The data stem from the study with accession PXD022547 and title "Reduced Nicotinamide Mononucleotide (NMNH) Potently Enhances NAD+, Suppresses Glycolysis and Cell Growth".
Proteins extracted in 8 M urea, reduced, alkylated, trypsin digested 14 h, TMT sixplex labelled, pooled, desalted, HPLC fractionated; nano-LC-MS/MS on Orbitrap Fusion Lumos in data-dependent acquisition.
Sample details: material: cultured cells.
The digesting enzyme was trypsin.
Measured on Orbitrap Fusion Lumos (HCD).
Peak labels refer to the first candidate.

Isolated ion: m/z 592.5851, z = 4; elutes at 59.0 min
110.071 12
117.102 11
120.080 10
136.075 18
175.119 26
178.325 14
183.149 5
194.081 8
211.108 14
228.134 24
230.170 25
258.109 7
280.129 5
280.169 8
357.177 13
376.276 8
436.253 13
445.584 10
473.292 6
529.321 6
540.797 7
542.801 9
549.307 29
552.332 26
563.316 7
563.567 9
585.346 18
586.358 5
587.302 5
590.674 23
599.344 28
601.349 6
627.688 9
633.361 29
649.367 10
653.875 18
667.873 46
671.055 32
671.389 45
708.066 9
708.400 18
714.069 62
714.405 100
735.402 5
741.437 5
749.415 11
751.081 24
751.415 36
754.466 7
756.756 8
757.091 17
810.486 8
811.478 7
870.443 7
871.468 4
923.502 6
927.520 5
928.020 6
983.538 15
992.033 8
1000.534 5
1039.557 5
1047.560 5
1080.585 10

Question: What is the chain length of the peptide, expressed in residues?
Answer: Residue count: 18.

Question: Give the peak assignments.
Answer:
| m/z | ion |
|---|---|
| 714.405 | y16^3 13C |
| 714.069 | y16^3 |
| 671.389 | y15^3 13C |
| 671.055 | y15^3 |
| 633.361 | y14^3 |
| 549.307 | y9^2 |
| 175.119 | y1 |
| 552.332 | y12^3 |
| 230.170 | whole tag |
| 228.134 | b2 |
| 590.674 | y13^3 |
| 757.091 | y17^3 13C |
| 211.108 | b2-17 |
| 357.177 | b3 |
| 1080.585 | y9-17 |
| 649.367 | y11^2 |
| 756.756 | y17^3 |
| 280.169 | y4^2 |
| 870.443 | y7-17 |
| 540.797 | y9-17^2 |
| 601.349 | internal QDK(+229.16) |

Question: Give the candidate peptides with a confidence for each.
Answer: VQELQDK(+229.16)LSPLAQELRDR (secure)

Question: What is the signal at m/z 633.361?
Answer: That's y14^3 at m/z 633.361, in other words the last 14 residues (QDKLSPLAQELRDR), charge 3+.